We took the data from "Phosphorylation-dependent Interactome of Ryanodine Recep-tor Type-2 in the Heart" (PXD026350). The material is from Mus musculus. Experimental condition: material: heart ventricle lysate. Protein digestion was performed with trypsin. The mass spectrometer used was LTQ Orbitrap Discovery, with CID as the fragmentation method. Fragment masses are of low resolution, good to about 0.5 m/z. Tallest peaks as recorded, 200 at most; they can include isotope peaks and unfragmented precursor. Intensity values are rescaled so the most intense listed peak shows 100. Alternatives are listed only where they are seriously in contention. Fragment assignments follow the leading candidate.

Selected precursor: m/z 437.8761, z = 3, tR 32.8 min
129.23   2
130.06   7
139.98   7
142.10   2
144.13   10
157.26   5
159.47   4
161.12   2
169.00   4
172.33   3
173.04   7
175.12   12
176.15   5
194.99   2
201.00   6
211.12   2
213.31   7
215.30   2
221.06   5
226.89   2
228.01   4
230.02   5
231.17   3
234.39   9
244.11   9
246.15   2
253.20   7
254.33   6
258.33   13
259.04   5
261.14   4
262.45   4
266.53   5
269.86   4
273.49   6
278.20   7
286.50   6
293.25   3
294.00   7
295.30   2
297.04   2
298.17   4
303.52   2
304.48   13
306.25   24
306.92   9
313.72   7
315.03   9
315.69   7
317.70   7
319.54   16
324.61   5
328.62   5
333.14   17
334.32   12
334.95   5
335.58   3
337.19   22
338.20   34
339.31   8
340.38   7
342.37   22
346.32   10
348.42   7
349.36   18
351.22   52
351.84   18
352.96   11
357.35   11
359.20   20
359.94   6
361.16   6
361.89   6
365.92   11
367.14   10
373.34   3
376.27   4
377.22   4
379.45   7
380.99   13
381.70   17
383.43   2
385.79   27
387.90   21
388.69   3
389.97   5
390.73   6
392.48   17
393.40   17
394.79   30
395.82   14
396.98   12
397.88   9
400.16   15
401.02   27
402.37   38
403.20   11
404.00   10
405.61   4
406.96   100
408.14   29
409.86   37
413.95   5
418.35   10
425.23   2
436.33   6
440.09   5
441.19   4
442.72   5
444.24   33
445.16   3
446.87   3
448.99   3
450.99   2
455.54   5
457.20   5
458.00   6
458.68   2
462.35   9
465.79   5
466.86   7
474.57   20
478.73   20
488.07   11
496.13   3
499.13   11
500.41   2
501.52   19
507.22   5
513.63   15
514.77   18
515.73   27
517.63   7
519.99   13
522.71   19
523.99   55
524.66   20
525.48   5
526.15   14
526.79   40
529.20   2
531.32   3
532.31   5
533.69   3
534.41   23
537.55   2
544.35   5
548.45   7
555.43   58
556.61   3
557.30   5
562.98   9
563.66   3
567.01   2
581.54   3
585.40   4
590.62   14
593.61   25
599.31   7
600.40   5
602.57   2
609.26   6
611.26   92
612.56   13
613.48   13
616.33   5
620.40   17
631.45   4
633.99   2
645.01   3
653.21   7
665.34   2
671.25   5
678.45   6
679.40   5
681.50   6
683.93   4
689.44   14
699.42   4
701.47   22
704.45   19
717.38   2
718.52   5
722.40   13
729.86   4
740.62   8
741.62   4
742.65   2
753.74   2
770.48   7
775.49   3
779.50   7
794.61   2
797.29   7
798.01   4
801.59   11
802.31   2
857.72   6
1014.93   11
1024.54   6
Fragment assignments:
175.12,y1 +R
338.20,y2 +Y
523.99,y3 +W
611.26,y4 +S
797.29,y5 +E(+57.02)
244.11,b2 +SR
444.24,b4 +AE
258.33,b5^2+ +A
701.47,b6 +E(+57.02)
351.22,b6^2+
394.79,b7^2+ +S
488.07,b8^2+ +W
445.16,b4 M+1
Peptide call: SRAEAE(+57.02)SWYR
Assignment confidence: probable, 85%
PTMs: carbamidomethylation on E6
Calculated mass: 1310.6004 Da
Bond coverage: 7 of 9
Residues whose order the peaks leave open: S1-R2, A3-E4